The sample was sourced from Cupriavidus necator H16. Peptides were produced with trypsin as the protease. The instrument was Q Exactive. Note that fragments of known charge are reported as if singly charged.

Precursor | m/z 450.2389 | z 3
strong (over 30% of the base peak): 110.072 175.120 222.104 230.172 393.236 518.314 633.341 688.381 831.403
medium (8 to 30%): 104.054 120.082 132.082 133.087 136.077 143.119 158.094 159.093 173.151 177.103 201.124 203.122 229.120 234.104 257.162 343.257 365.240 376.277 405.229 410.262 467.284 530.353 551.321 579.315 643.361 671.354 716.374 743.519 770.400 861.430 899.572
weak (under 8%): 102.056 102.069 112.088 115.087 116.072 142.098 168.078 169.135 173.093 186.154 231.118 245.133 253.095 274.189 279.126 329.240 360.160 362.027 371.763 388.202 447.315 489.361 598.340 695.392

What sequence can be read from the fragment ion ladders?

The precursor is at m/z 450.2389, its charge is 3+, and its neutral mass is 1347.695 Da.

y series, reading in from the C-terminus, initial value water plus a proton (19.018):
y1 175.120: +156.102 = R
y2 274.189: +99.069 = V
y3 405.229: +131.040 = M
y4 518.314: +113.085 = L/I
y5 633.341: +115.027 = D
y6 770.400: +137.059 = H
From the final y ion to the full peptide (MH+): 578.30 = a gap that may be W + Y, after taking off the terminal +229.16 (this step gives no order)

b series from the N-terminal end, starting value H+ (1.007):
b1 393.236: +392.229 = Y with the terminal +229.16
b2 579.315: +186.079 = W
b3 716.374: +137.059 = H
b4 831.403: +115.029 = D

Peptide matched to the spectrum: [TMT6plex]-YWHDLMVR, computed mass 1347.696 Da. Caveat: nothing in these steps tells L from I.

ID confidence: 99%
Fragment ions: 104.054 -> immonium M | 110.072 -> immonium H | 112.088 -> immonium R-NH3 | 136.077 -> immonium Y | 158.094 -> y1-NH3 | 159.093 -> immonium W | 175.120 -> y1 | 201.124 -> int. DL-CO | 203.122 -> int. MV-CO | 229.120 -> int. DL | 230.172 -> whole tag | 231.118 -> int. MV | 245.133 -> int. LM | 253.095 -> int. HD | 257.162 -> y2-NH3 | 274.189 -> y2 | 360.160 -> int. DLM | 365.240 -> a1 | 388.202 -> y3-NH3 | 393.236 -> b1 | 405.229 -> y3 | 518.314 -> y4 | 551.321 -> a2 | 579.315 -> b2 | 633.341 -> y5 | 688.381 -> a3 | 716.374 -> b3 | 770.400 -> y6 | 831.403 -> b4